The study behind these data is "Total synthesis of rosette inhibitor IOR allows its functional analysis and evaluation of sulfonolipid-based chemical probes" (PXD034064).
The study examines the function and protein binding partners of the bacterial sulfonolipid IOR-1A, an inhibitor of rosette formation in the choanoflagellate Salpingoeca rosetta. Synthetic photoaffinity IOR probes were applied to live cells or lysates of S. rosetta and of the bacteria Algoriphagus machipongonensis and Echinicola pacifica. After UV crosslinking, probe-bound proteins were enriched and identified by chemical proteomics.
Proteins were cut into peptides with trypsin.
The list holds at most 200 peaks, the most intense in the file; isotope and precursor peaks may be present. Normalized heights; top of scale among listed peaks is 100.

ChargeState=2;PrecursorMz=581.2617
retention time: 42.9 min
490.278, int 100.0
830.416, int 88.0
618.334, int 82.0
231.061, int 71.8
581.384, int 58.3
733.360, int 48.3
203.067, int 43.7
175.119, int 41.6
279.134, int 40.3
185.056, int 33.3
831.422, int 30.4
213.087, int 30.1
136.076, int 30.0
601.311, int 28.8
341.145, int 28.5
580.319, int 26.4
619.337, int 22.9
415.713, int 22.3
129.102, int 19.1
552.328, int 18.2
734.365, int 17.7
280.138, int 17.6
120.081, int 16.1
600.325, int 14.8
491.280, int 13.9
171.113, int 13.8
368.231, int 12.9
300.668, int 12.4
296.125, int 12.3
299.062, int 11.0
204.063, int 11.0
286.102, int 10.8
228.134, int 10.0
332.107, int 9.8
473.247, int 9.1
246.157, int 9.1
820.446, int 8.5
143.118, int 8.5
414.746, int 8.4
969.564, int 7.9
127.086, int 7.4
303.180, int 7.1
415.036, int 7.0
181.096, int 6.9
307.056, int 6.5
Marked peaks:
175.119  y1
246.157  y2
490.278  y4
618.334  y5
733.360  y6
830.416  y7
415.713  y7^2+
231.061  b2
332.107  b3
473.247  y4-NH3
601.311  y5-NH3
203.067  a2
213.087  int. PD
341.145  int. PDQ
120.081  F immonium
491.280  y4 13C
619.337  y5 13C
734.365  y6 13C
831.422  y7 13C
Sequence: DDTPDQPFAR
P(correct): 99%
Elemental formula: C49H72N14O19; Theoretical neutral mass: 1160.5098 Da; Matched intensity: 63%; Backbone bonds with an ion: 7 of 9; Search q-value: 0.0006; Protein: Staphylococcal nuclease domain-containing protein 1 (PTSG_03616, F2U638); Order taken from the database: P7-F8